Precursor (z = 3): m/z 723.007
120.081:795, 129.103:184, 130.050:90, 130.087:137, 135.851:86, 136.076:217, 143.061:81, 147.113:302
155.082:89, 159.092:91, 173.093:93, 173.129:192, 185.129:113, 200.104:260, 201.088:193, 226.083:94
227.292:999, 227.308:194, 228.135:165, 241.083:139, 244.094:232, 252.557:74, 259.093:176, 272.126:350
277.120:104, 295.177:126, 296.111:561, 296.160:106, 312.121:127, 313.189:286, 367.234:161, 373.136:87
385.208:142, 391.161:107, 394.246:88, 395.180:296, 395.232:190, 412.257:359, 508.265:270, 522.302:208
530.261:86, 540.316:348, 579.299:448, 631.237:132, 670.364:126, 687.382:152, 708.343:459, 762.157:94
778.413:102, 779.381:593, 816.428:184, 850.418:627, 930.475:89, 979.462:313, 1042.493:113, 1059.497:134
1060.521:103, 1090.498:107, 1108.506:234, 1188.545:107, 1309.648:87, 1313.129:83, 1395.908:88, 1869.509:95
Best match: QALVQFENEEEAAEALVC(+45.99)K
Probability: 0.99
PTMs: methylthio (MMTS) blocking on C18
Molecular formula: C92H147N23O33S2
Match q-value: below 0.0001
Precursor neutral mass: 2165.999 Da
Order taken from the database: Q1-A2
Assigned peaks: 147.113 y1, 296.111 y2, 395.180 y3, 508.265 y4, 579.299 y5, 708.343 y6, 779.381 y7, 850.418 y8, 979.462 y9, 1108.506 y10, 200.104 b2, 313.189 b3, 412.257 b4, 540.316 b5, 687.382 b6, 816.428 b7, 930.475 b8, 129.103 y1-18, 130.087 y1-17, 1090.498 y10-18, 295.177 b3-18, 296.160 b3-17, 394.246 b4-18, 395.232 b4-17, 522.302 b5-18, 670.364 b6-17, 1042.493 b9-17, 173.093 internal EA-28, 185.129 internal AL, 201.088 internal EA, 226.083 internal EN-18, 228.135 internal VQ, 241.083 internal EE-18, 244.094 internal EN, 259.093 internal EE, 272.126 internal EAA, 277.120 internal FE, 373.136 internal ENE, 385.208 internal AEAL, 391.161 internal FEN, 120.081 Imm-F

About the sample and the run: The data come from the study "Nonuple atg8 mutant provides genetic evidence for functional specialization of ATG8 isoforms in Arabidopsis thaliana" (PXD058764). Taxon: Arabidopsis thaliana. Recorded for this sample: strain: Col-0; material: seedlings, 7-day-old; extract: streptavidin pull-down of biotinylated proteins, on-bead trypsin digest. Enzyme: trypsin. Acquisition details: instrument Orbitrap Exploris 480, fragmentation HCD.